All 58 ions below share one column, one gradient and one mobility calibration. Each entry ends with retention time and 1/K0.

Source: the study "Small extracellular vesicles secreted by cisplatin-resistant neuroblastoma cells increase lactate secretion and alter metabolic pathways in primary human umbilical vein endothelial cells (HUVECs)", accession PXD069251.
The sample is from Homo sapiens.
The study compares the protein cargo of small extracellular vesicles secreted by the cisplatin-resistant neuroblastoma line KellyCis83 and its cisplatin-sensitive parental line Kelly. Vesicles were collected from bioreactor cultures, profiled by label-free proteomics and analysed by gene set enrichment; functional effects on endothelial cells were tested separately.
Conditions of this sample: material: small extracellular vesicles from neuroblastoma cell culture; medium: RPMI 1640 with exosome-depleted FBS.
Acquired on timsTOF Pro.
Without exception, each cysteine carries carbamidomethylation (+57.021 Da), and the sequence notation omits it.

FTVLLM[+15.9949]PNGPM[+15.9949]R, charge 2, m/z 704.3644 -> 1/K0 0.960, RT 32.4 min
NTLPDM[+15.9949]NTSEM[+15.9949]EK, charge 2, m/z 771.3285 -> 1/K0 0.981, RT 11.9 min
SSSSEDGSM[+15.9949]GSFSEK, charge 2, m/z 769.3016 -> 1/K0 0.971, RT 10.4 min
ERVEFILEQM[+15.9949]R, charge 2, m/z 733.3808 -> 1/K0 0.983, RT 26.7 min
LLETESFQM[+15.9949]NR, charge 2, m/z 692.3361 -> 1/K0 0.966, RT 22.5 min
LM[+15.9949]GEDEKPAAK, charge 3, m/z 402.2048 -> 1/K0 0.769, RT 7.8 min
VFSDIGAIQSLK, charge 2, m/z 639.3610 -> 1/K0 0.944, RT 36.1 min
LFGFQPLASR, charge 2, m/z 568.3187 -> 1/K0 0.870, RT 39.9 min
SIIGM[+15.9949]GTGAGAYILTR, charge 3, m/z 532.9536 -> 1/K0 0.827, RT 36.0 min
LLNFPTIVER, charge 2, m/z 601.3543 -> 1/K0 0.896, RT 41.4 min
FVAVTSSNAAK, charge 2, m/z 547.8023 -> 1/K0 0.866, RT 14.2 min
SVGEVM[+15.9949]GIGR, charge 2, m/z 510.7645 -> 1/K0 0.813, RT 16.3 min
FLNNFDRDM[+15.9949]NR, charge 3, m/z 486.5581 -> 1/K0 0.756, RT 18.2 min
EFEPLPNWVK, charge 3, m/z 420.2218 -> 1/K0 0.737, RT 34.1 min
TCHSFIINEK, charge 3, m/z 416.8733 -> 1/K0 0.743, RT 16.0 min
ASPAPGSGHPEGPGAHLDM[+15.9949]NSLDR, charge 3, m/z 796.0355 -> 1/K0 0.942, RT 16.4 min
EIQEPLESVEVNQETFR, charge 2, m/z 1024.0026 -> 1/K0 1.149, RT 37.2 min
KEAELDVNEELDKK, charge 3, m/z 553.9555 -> 1/K0 0.826, RT 16.8 min
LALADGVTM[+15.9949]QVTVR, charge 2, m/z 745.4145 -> 1/K0 1.005, RT 31.5 min
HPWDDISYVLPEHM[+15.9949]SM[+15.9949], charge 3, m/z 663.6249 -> 1/K0 0.803, RT 39.7 min
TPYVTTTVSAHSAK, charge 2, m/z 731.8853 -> 1/K0 1.057, RT 14.1 min
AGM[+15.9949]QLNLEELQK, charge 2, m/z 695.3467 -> 1/K0 0.959, RT 27.6 min
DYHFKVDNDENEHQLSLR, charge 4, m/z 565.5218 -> 1/K0 0.862, RT 23.2 min
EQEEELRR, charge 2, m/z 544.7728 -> 1/K0 0.838, RT 9.1 min
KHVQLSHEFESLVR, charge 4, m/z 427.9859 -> 1/K0 0.795, RT 21.5 min
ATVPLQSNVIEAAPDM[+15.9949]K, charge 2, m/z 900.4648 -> 1/K0 1.100, RT 29.8 min
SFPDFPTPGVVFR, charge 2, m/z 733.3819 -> 1/K0 0.970, RT 47.8 min
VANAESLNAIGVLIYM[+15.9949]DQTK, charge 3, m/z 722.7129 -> 1/K0 0.966, RT 46.8 min
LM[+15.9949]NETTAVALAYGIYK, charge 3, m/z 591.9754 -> 1/K0 0.902, RT 39.7 min
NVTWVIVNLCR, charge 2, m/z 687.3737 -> 1/K0 0.949, RT 43.8 min
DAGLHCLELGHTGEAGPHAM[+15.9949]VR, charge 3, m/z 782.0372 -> 1/K0 1.007, RT 20.9 min
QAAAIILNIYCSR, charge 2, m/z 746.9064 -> 1/K0 1.001, RT 40.4 min
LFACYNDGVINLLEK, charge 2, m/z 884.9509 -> 1/K0 1.093, RT 47.4 min
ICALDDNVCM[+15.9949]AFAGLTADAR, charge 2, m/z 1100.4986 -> 1/K0 1.201, RT 46.2 min
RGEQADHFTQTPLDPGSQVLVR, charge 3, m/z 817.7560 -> 1/K0 0.929, RT 28.7 min
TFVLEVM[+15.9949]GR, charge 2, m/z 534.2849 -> 1/K0 0.849, RT 28.9 min
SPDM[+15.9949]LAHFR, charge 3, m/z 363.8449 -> 1/K0 0.702, RT 16.2 min
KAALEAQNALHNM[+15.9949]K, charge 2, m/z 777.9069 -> 1/K0 1.099, RT 10.1 min
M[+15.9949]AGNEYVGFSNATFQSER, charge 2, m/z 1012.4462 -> 1/K0 1.128, RT 30.7 min
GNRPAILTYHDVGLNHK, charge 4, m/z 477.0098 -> 1/K0 0.774, RT 19.7 min
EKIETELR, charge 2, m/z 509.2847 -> 1/K0 0.862, RT 12.1 min
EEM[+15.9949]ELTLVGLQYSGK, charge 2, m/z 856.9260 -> 1/K0 1.081, RT 37.8 min
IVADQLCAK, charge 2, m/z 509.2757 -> 1/K0 0.833, RT 17.0 min
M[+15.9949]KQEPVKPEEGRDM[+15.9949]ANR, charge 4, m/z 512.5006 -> 1/K0 0.808, RT 7.7 min
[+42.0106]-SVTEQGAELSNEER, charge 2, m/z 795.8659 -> 1/K0 1.008, RT 18.6 min
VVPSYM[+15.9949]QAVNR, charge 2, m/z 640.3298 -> 1/K0 0.930, RT 17.6 min
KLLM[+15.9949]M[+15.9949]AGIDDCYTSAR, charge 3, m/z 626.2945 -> 1/K0 0.859, RT 22.3 min
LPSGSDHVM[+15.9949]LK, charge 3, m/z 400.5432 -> 1/K0 0.748, RT 14.1 min
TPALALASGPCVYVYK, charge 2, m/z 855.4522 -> 1/K0 1.071, RT 38.9 min
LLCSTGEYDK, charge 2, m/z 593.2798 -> 1/K0 0.903, RT 15.9 min
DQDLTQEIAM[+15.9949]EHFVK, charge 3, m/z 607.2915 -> 1/K0 0.845, RT 32.8 min
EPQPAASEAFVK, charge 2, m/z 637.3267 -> 1/K0 0.927, RT 20.8 min
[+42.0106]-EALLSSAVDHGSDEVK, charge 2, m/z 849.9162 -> 1/K0 1.115, RT 29.1 min
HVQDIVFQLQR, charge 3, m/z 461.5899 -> 1/K0 0.755, RT 30.1 min
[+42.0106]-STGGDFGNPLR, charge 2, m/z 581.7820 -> 1/K0 0.900, RT 31.2 min
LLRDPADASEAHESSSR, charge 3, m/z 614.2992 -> 1/K0 0.901, RT 11.4 min
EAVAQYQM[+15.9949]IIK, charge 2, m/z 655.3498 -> 1/K0 0.955, RT 25.9 min
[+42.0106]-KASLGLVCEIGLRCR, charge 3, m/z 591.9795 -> 1/K0 0.877, RT 31.8 min